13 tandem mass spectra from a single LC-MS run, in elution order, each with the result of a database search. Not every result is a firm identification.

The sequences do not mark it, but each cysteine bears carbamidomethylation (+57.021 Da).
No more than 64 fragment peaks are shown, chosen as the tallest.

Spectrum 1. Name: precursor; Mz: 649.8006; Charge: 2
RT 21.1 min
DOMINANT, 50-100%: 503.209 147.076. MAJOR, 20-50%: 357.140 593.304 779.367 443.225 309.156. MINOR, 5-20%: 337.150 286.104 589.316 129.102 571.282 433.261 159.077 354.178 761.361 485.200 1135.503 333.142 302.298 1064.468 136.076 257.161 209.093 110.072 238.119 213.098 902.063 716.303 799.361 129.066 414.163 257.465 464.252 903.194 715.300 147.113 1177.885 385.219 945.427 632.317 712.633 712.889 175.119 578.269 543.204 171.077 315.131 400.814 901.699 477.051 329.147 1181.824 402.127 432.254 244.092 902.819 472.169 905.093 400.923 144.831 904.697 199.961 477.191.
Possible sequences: {"QGEIDYEAM[+15.9949]VK": "55%", "none of these": "45%"}
Interpreted peaks: y1 at 147.113; y4 at 464.252; y5 at 593.304; b3 at 315.131; y1-18 at 129.102; immonium Y at 136.076

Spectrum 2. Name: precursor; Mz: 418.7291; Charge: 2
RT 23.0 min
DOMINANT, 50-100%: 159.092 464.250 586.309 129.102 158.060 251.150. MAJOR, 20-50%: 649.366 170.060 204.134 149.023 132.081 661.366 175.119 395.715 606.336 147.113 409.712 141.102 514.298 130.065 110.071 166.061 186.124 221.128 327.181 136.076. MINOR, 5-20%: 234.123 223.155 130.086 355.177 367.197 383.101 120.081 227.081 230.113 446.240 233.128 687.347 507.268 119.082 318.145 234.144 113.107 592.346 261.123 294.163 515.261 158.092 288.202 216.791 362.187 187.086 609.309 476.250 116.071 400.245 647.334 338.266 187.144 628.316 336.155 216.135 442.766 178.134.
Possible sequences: none found

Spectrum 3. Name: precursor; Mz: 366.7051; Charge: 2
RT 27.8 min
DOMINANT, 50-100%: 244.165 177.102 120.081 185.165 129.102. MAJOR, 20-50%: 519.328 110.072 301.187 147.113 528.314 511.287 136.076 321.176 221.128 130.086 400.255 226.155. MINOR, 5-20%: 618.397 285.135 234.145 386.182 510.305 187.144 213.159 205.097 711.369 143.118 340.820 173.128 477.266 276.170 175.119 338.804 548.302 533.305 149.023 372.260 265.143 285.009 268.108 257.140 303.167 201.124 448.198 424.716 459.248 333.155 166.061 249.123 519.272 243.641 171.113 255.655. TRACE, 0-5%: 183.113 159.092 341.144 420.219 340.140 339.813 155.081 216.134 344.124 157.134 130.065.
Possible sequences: {"GFQVGPK": "90%"}
Molecular formula: C34H53N9O9
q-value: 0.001
Interpreted peaks: y1 at 147.113; y2 at 244.165; y3 at 301.187; y4 at 400.255; y5 at 528.314; b2 at 205.097; b3 at 333.155; y1-18 at 129.102; y1-17 at 130.086; y2-18 at 226.155; y5-17 at 511.287; a2 at 177.102; immonium F at 120.081

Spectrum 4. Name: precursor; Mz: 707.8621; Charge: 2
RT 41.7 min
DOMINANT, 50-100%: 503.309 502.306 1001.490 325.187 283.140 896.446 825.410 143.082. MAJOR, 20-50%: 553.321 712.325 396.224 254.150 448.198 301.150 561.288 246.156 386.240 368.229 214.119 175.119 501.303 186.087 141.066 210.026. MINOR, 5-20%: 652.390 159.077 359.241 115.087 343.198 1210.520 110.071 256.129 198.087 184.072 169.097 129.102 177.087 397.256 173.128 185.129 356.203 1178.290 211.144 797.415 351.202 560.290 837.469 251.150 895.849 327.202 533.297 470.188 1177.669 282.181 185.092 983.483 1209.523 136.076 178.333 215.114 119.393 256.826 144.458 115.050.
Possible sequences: unidentified

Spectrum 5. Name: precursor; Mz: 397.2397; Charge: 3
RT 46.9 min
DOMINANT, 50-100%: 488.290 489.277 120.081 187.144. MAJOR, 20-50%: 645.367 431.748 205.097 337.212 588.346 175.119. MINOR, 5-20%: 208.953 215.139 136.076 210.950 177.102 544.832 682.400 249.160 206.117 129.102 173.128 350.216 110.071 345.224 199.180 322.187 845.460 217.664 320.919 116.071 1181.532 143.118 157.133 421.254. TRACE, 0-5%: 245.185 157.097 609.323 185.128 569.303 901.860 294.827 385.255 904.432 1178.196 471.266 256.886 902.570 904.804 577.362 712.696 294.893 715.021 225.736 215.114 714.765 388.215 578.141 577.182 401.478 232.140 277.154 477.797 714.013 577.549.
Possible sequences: {"TLIYTGRPLR": "95%"}
Molecular formula: C54H92N16O14
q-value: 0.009
Interpreted peaks: y1 at 175.119; y3 at 385.255; y6^2 at 350.216; y7^2 at 431.748; y8^2 at 488.290; y9^2 at 544.832; b2 at 215.139; y6-17 at 682.400; y7-17 at 845.460; a2 at 187.144; immonium Y at 136.076
Apparently also in the isolation window: FGVGSIGR, 2+, precursor 396.72. Ions: b2 at 205.097; y2 at 232.140; y3 at 345.224; y5 at 489.277; y6 at 588.346; y7 at 645.367

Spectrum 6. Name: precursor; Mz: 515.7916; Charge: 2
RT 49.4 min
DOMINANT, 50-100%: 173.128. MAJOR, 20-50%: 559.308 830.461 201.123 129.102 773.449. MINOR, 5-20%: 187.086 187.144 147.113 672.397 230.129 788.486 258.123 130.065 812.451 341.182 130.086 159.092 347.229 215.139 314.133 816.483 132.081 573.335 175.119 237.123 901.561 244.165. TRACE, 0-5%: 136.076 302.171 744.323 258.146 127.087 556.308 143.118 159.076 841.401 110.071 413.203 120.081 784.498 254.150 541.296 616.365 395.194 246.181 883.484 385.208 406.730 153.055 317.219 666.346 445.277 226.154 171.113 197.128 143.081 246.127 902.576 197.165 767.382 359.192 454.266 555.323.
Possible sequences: {"SLGTIPDTVK": "95%"}
Molecular formula: C45H79N11O16
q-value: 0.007
Interpreted peaks: y1 at 147.113; y2 at 246.181; y3 at 347.229; y5 at 559.308; y6 at 672.397; y8 at 830.461; b2 at 201.123; b3 at 258.146; b4 at 359.192; y1-18 at 129.102; y1-17 at 130.086; y5-18 at 541.296; y8-18 at 812.451; y8-18^2 at 406.730; b4-18 at 341.182; b5-18 at 454.266; b7-18 at 666.346; a2 at 173.128; int. LG-28 at 143.118; int. GT at 159.076; int. LG at 171.113; int. TI-28 at 187.144; int. TI-18 at 197.128; int. TI at 215.139; int. PDT at 314.133; int. PDTV at 413.203

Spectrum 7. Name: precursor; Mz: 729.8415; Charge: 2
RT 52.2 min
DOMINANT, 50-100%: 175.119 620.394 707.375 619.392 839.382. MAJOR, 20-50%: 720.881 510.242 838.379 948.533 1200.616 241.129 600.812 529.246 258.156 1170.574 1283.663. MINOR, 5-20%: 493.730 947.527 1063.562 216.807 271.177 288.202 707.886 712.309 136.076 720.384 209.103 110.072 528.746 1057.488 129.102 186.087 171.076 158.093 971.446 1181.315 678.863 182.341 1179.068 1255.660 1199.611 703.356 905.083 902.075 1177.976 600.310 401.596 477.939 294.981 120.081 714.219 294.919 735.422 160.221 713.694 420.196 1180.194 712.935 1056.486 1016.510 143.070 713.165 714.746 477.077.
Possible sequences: no confident match

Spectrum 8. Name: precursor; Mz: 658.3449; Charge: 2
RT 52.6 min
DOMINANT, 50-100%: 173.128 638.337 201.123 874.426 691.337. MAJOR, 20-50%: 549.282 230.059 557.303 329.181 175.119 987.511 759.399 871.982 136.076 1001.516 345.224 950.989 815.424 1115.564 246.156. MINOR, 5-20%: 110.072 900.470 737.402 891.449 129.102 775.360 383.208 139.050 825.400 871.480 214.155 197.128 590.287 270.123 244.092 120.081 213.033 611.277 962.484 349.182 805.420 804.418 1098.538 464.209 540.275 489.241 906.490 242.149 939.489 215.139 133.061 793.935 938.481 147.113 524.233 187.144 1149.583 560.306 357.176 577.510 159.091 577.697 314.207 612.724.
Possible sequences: no peptide assigned

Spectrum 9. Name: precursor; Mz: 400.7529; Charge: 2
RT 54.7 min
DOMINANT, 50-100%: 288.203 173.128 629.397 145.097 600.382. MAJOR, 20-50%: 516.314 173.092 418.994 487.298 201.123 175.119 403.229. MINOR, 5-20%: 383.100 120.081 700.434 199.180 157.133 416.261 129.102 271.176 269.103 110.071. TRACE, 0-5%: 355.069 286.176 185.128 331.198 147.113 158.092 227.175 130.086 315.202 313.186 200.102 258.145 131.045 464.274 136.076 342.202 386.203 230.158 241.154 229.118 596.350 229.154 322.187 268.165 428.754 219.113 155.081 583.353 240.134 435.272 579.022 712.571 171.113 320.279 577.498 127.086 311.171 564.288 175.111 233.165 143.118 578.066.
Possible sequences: {"SLLAQIR": "85%", "none of these": "15%"}
Molecular formula: C35H65N11O10
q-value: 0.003
Interpreted peaks: y1 at 175.119; y2 at 288.203; y3 at 416.261; y4 at 487.298; y5 at 600.382; b2 at 201.123; y1-17 at 158.092; y2-17 at 271.176; y5-17 at 583.353; a2 at 173.128; int. LA-28 at 157.133; int. LA at 185.128; int. LL-28 at 199.180; int. AQ at 200.102; int. LL at 227.175; int. LAQ at 313.186
Apparently also in the isolation window: TAIIDLR, 2+, precursor 401.25. Ions: b2 at 173.092; b3 at 286.176; y3 at 403.229; y4 at 516.314; y5 at 629.397; y6 at 700.434

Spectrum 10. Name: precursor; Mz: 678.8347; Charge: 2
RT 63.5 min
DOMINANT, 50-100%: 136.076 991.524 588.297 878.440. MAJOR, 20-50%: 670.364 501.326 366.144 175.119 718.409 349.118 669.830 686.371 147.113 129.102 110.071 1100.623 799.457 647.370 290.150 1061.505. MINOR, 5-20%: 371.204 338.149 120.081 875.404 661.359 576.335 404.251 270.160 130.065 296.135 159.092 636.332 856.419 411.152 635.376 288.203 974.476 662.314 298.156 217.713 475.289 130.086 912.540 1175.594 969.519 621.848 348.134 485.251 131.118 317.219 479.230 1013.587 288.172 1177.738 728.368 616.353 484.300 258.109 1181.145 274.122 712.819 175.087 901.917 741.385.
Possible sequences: no reliable match

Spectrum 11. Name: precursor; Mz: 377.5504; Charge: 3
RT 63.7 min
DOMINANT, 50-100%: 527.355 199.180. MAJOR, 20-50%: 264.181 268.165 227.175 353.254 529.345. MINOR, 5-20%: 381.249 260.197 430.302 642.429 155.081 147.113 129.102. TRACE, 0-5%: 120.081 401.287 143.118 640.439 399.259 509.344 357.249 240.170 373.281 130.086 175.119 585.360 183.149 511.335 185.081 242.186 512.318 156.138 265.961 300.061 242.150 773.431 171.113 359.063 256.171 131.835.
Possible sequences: not identified

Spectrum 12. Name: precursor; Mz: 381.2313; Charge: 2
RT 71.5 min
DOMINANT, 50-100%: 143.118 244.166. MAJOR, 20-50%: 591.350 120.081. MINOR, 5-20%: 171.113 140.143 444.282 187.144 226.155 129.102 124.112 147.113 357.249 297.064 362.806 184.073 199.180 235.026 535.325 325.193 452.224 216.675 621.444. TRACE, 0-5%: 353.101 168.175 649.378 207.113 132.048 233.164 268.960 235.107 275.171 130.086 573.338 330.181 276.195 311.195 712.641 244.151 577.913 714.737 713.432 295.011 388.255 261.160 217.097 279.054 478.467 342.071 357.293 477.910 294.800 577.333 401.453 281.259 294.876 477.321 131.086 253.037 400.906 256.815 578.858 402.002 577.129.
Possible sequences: {"GIFSLPK": "90%"}
Molecular formula: C37H60N8O9
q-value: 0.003
Interpreted peaks: y1 at 147.113; y2 at 244.166; y3 at 357.249; y4 at 444.282; y5 at 591.350; b2 at 171.113; y1-18 at 129.102; y1-17 at 130.086; y2-18 at 226.155; y5-18 at 573.338; a2 at 143.118; int. FS-28 at 207.113; int. FS-18 at 217.097; int. IF-28 at 233.164; int. FS at 235.107; int. IF at 261.160; immonium F at 120.081

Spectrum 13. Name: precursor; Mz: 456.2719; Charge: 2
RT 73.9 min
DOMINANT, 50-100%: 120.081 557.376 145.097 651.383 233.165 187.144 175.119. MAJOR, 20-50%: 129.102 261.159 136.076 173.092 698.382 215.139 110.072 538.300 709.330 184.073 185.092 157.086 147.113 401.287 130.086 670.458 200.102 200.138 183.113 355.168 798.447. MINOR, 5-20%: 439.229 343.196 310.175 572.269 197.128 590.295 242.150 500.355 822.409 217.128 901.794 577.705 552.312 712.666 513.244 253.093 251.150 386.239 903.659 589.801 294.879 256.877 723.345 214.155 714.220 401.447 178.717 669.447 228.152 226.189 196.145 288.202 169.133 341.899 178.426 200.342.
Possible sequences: {"LFLVYTR": "85%", "none of these": "15%"}
Molecular formula: C45H70N10O10
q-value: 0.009
Interpreted peaks: y1 at 175.119; y3 at 439.229; y4 at 538.300; y5 at 651.383; y6 at 798.447; b2 at 261.159; a2 at 233.165; immonium F at 120.081; immonium Y at 136.076

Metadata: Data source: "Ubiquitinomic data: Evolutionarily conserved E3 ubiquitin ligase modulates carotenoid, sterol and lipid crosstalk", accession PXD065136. Source organism: Phaffia rhodozyma. Sample details: strain: CBS 6938; material: cells; time: 12 h culture; extract: K-ε-GG ubiquitin remnant peptide enrichment. Protein cleavage by trypsin. Fragment spectra were generated by HCD and measured on Q Exactive HF-X.